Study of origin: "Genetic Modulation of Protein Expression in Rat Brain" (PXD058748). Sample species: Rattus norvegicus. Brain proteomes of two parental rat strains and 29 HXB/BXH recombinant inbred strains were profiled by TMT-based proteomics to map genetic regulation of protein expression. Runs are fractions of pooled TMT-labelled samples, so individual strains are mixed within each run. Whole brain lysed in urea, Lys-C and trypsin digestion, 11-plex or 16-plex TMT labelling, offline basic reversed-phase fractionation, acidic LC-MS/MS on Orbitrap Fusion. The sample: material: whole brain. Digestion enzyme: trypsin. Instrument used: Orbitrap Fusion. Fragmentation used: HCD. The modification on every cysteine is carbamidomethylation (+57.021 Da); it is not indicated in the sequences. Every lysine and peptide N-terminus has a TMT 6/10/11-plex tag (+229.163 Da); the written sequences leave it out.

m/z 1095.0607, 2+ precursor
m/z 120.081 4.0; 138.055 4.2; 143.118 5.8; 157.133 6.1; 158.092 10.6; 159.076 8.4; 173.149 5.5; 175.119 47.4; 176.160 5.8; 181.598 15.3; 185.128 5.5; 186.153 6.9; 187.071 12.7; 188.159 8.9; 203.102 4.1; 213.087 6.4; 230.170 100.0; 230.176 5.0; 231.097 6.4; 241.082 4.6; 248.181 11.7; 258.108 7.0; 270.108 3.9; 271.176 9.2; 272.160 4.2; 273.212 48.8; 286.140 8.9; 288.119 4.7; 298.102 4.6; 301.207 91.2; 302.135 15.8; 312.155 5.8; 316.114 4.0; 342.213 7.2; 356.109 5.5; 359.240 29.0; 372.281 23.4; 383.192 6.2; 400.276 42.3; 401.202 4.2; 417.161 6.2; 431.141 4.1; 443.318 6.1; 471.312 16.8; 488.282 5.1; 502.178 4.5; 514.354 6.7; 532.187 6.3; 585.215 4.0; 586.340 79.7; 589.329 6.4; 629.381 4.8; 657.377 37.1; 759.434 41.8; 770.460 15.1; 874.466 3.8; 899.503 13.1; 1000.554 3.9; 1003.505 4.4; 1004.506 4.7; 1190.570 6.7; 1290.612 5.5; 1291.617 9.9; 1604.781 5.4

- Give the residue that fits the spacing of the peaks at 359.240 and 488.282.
  Gap of 129.042 observed, consistent with residue mass 129.043 for glutamate (E).

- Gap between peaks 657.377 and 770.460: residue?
  With a residue mass of 113.084, leucine or isoleucine (L/I) matches the gap of 113.083.

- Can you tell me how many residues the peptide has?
  Its length is 19 residues.

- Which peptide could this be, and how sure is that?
  AVADALETGEEDAVTEALR
Probability correct: 0.99
Also possible: n/a

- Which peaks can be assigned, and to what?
  - AL-CO internal, 157.133
- y1-NH3, 158.092
- TG internal, 159.076
- y1, 175.119
- AL internal, 185.128
- AD internal, 187.071
- ET-CO internal, 203.102
- ET-H2O internal, 213.087
- whole tag, 230.170
- ET internal, 231.097
- ADA internal, 258.108
- ETG-H2O internal, 270.108
- y2-NH3, 271.176
- AVT internal, 272.160
- a1, 273.212
- VAD internal, 286.140
- ETG internal, 288.119
- GEE-H2O internal, 298.102
- b1, 301.207
- TEA internal, 302.135
- GEE internal, 316.114
- y3-NH3, 342.213
- y3, 359.240
- a2, 372.281
- b2, 400.276
- LETG internal, 401.202
- ETGE internal, 417.161
- GEED internal, 431.141
- a3, 443.318
- b3, 471.312
- y4, 488.282
- b4, 586.340
- y5, 589.329
- a5, 629.381
- b5, 657.377
- y7, 759.434
- b6, 770.460
- y8, 874.466
- b7, 899.503
- b8, 1000.554
- y9, 1003.505
- y9 isotope, 1004.506
- y12, 1290.612

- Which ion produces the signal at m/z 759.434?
  mz=759.434; ion=y7; description=the last 7 residues (AVTEALR), charge 1+

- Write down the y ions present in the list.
  y1, y3, y4, y5, y7, y8, y9 and y12.